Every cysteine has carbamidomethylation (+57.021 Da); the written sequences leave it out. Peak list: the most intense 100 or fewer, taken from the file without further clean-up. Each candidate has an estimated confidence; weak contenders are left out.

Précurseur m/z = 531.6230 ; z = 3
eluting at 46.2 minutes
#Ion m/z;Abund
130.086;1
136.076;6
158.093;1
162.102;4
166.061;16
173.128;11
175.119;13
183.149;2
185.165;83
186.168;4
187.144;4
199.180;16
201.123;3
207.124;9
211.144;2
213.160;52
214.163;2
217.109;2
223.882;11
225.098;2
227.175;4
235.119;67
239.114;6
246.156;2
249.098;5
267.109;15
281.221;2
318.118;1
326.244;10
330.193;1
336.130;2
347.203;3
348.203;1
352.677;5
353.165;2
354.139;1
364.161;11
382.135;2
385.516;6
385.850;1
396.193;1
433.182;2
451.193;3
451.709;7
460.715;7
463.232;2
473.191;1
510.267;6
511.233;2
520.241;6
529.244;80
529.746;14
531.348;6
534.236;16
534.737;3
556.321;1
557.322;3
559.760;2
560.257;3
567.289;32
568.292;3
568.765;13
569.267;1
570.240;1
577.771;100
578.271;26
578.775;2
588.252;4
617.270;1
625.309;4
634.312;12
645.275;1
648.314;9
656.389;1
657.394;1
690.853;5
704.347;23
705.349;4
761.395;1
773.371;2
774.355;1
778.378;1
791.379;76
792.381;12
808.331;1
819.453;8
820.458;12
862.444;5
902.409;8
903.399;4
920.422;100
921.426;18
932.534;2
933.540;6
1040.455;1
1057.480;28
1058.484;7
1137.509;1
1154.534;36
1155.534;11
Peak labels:
- 175.119: y(1)
- 246.156: y(2)
- 347.203: y(3)
- 510.267: y(4)
- 567.289: y(5)
- 704.347: y(6)
- 352.677: y(6)^2
- 791.379: y(7)
- 396.193: y(7)^2
- 920.422: y(8)
- 460.715: y(8)^2
- 1057.480: y(9)
- 529.244: y(9)^2
- 1154.534: y(10)
- 577.771: y(10)^2
- 634.312: y(11)^2
- 690.853: y(12)^2
- 213.160: b(2)
- 326.244: b(3)
- 158.093: y(1)-NH3
- 773.371: y(7)-H2O
- 774.355: y(7)-NH3
- 902.409: y(8)-H2O
- 903.399: y(8)-NH3
- 451.709: y(8)-H2O^2
- 1040.455: y(9)-NH3
- 520.241: y(9)-H2O^2
- 1137.509: y(10)-NH3
- 568.765: y(10)-H2O^2
- 625.309: y(11)-H2O^2
- 185.165: a(2)
- 183.149: internal-LP-CO
- 199.180: internal-IL-CO
- 207.124: internal-PH-CO
- 211.144: internal-LP
- 225.098: internal-SH
- 227.175: internal-IL
- 235.119: internal-PH
- 239.114: internal-HE-CO
- 249.098: internal-HE-H2O
- 267.109: internal-HE
- 336.130: internal-HES-H2O
- 348.203: internal-LPH
- 354.139: internal-HES
- 364.161: internal-PHE
- 451.193: internal-PHES
- 588.252: internal-PHESH
- 645.275: internal-PHESHG
- 136.076: immonium Y
- 186.168: a(2) iso1
- 214.163: b(2) iso1
- 529.746: y(9)^2 iso1
- 568.292: y(5) iso1
- 569.267: y(10)-H2O^2 iso1
- 578.271: y(10)^2 iso1
- 578.775: y(10)^2 iso2
- 705.349: y(6) iso1
- 792.381: y(7) iso1
- 921.426: y(8) iso1
- 1058.484: y(9) iso1
- 1155.534: y(10) iso1
Ranked matches:
1) LVILPHESHGYTAR | firm, 99%
Mods: none
Monoisotopic mass: 1591.8471 Da
Precursor error: +0.1 ppm
Matched intensity: 86%
Organism: Cajanus cajan
Measured neutral mass: 1591.847 Da

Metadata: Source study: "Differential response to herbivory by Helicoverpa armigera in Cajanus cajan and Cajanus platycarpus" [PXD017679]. Material from Cajanus cajan was analysed. Protein digestion was performed with trypsin. Run on Q Exactive HF.